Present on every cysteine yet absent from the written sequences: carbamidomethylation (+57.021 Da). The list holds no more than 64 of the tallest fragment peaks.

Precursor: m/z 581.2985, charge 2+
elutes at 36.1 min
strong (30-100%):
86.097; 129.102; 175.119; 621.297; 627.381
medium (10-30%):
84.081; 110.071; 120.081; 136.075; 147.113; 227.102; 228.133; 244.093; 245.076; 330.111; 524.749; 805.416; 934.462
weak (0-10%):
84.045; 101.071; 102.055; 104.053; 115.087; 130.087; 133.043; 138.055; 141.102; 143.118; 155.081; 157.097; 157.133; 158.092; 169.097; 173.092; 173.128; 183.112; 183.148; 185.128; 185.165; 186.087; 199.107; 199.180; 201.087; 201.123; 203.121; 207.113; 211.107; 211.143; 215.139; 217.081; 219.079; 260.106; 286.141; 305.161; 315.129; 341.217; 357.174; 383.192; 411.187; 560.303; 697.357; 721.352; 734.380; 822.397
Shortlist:
- LPETSMELNK (strong, 90%)
Modified residues: none | Molecular formula: C49H84N12O18S | Theoretical neutral mass: 1160.5747 Da | Precursor error: +6.6 ppm | Explained intensity: 34% | Bonds covered: 5 of 9 | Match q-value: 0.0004 | Source protein: W2 domain-containing protein (PANT1444_LOCUS21774, A0A7S0I684) | Organism: Phaeocystis antarctica
Peak identities: [(147.113, "y1+"), (721.352, "y6+"), (822.397, "y7+"), (524.749, "y9++"), (211.143, "b2+"), (129.102, "y1-H2O+"), (130.087, "y1-NH3+"), (183.148, "a2+"), (357.174, "int ELN"), (84.045, "immonium E-H2O"), (84.081, "immonium K-NH3"), (86.097, "immonium L/I"), (102.055, "immonium E"), (104.053, "immonium M")]

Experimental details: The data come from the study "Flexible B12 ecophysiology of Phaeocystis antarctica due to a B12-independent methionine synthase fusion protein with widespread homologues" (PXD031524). Species sampled: Phaeocystis antarctica. Enzyme: trypsin. The instrument used was Q Exactive.